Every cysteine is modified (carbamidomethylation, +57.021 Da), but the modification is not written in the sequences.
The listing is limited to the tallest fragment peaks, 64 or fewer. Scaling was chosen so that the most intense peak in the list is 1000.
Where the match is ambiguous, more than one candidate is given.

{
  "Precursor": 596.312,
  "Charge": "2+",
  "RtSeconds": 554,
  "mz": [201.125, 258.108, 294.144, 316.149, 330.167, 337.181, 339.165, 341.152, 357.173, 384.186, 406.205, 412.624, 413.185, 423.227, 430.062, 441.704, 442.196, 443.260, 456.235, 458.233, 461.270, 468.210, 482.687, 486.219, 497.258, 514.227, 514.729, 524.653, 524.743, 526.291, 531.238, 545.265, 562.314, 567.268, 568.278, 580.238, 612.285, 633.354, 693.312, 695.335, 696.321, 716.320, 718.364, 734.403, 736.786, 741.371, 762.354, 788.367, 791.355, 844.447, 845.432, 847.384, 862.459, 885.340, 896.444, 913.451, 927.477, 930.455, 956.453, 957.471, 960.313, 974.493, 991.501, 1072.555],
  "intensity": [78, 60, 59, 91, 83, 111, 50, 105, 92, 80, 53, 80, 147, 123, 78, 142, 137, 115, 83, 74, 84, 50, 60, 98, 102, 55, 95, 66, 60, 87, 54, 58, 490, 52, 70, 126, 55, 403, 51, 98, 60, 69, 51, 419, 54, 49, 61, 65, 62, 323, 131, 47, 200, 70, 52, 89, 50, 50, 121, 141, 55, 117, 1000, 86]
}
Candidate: TVEQTATTVNK 99%
Modified residues: none
Chemical formula: C49H86N14O20
Explained intensity: 50%
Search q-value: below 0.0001
From protein: U1 small nuclear ribonucleoprotein A (SNRPB2, G5E5Y0)
Residues: 112-122
Protein's organism: Bos taurus
Matched peaks: 201.125 b2 | 258.108 internal-EQ | 330.167 b3 | 339.165 internal-VEQ-H2O | 357.173 internal-VEQ | 443.260 y4-H2O | 461.270 y4 | 562.314 y5 | 633.354 y6 | 734.403 y7 | 844.447 y8-H2O | 845.432 y8-NH3 | 862.459 y8 | 913.451 b9-H2O | 991.501 y9 | 1072.555 y10-H2O

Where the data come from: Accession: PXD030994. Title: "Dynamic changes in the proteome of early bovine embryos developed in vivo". Sampled organism(s): Bos taurus. The proteins had been digested by trypsin. Instrument = timsTOF Pro.